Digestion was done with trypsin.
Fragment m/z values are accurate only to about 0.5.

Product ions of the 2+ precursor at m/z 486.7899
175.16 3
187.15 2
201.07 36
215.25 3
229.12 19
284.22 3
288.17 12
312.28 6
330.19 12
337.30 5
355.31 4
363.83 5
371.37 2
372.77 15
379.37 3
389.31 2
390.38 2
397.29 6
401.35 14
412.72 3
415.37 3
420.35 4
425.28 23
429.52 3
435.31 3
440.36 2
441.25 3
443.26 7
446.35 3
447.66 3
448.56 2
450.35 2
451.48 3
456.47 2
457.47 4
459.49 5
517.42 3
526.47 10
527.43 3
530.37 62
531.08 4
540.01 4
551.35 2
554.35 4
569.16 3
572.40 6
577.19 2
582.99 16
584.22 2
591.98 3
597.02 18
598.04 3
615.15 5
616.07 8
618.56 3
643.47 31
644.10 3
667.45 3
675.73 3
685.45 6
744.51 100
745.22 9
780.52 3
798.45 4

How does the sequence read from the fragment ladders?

Charge 2+ and m/z 486.7899 put the neutral mass of the precursor at 971.565 Da.

y-ion ladder, read starting at the C-terminus, from H2O plus a proton (19.018):
y1 175.16: +156.14 = R
y2 288.17: +113.01 = L/I
y3 401.35: +113.18 = L/I
y4 530.37: +129.02 = E
y5 643.47: +113.10 = L/I
y6 744.51: +101.04 = T
Going from the last y ion to the whole peptide (MH+): 228.06 = possibly D + L/I, or E + V, or M + P, or N + N

b ions read from the N-terminal end; the starting point is a proton (1.007):
b2 229.12: +228.11 = possibly D + L/I, or E + V, or M + P, or N + N
b3 330.19: +101.07 = T
b4 443.26: +113.07 = L/I
b5 572.40: +129.14 = E
b6 685.45: +113.05 = L/I
b7 798.45: +113.00 = L/I
Remainder from the last b ion to MH+ minus water: 156.11 = R

Reading, N- to C-terminus: <gap 228.11>TLELLR (unresolved stretches are given as masses). L = Leu or Ile.

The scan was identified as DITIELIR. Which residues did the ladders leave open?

228.11 = DI (calculated 228.111)
Whole peptide: calculated 971.565 Da, measured 971.565.

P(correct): 0.99
Ions assigned:
744.51	y6
530.37	y4
201.07	a2
643.47	y5
425.28	b4-H2O
229.12	b2
372.77	y6++
401.35	y3
330.19	b3
288.17	y2
443.26	b4
572.40	b5
685.45	b6
312.28	b3-H2O
798.45	b7
554.35	b5-H2O
175.16	y1
667.45	b6-H2O
780.52	b7-H2O